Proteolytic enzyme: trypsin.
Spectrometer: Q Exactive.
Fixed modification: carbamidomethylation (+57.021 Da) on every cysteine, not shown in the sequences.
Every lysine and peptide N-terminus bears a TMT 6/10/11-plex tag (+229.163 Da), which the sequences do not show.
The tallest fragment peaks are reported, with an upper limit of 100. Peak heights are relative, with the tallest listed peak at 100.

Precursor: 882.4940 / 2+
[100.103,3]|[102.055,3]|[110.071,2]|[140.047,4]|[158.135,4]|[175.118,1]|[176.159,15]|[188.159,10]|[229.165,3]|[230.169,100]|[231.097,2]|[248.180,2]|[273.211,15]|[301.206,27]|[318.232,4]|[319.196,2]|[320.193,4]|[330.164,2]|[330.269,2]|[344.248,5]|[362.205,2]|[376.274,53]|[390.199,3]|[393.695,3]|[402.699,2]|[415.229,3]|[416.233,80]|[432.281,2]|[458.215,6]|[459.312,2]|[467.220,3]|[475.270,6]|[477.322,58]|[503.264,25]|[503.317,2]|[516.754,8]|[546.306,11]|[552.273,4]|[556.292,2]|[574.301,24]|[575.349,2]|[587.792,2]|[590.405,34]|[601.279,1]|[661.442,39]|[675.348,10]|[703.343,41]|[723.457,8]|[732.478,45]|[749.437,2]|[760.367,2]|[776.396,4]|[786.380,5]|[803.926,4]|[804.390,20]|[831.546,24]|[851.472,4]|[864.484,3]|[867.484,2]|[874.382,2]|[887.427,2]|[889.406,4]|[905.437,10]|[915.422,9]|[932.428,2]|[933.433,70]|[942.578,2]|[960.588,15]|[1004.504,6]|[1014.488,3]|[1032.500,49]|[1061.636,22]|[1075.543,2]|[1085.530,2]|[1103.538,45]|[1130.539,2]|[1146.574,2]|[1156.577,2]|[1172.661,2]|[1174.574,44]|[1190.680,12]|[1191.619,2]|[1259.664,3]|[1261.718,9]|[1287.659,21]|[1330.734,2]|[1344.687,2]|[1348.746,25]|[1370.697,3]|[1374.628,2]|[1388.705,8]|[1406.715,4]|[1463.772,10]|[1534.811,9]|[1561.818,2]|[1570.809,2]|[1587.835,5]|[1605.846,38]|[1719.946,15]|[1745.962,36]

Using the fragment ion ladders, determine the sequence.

Precursor m/z 882.4940 at 2+ works out to 1762.973 Da neutral mass.

y fragments, read from the C-terminus, starting with one water and one proton (19.018):
y1 376.274: +357.256 = K(+229.16)
y2 477.322: +101.048 = T
y3 590.405: +113.083 = L/I
y4 661.442: +71.037 = A
y5 732.478: +71.036 = A
y6 831.546: +99.068 = V
y7 960.588: +129.042 = E
y8 1061.636: +101.048 = T
y9 1190.680: +129.044 = E
y10 1261.718: +71.038 = A
y11 1348.746: +87.028 = S
y12 1463.772: +115.026 = D
Step from the final y ion to the whole peptide (MH+): 300.21 = A with the terminal +229.16

b ions, from the N-terminus, starting at a proton (1.007):
b1 301.206: +300.199 = A with the terminal +229.16
b2 416.233: +115.027 = D
b3 503.264: +87.031 = S
b4 574.301: +71.037 = A
b5 703.343: +129.042 = E
b6 804.390: +101.047 = T
b7 933.433: +129.043 = E
b8 1032.500: +99.067 = V
b9 1103.538: +71.038 = A
b10 1174.574: +71.036 = A
b11 1287.659: +113.085 = L/I
b12 1388.705: +101.046 = T
How far from the last b ion to MH+ minus water? 357.27 = K(+229.16)

The peptide assignment is ADSAETEVAALTK, for which the calculated mass is 1762.972 Da. The steps do not tell L from I, so the letters chosen there are not shown by the ladders.

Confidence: almost certain, 99%
Fragment matches:
ion	m/z
Imm-E	102.055
tag ion	230.169
int. ET	231.097
a1	273.211
b1	301.206
int. TEV	330.164
y1	376.274
b2	416.233
y2-H2O	459.312
a3	475.270
y2	477.322
b3	503.264
a4	546.306
b4-H2O	556.292
b4	574.301
y3	590.405
y4	661.442
a5	675.348
b5	703.343
y5	732.478
a6	776.396
b6-H2O	786.380
b6	804.390
y6	831.546
a7	905.437
b7-H2O	915.422
b7	933.433
y7-H2O	942.578
y7	960.588
a8	1004.504
b8-H2O	1014.488
b8	1032.500
y8	1061.636
a9	1075.543
b9-H2O	1085.530
b9	1103.538
a10	1146.574
y9-H2O	1172.661
b10	1174.574
y9	1190.680
a11	1259.664
y10	1261.718
b11	1287.659
y11-H2O	1330.734
y11	1348.746
b12-H2O	1370.697
b12	1388.705
y12	1463.772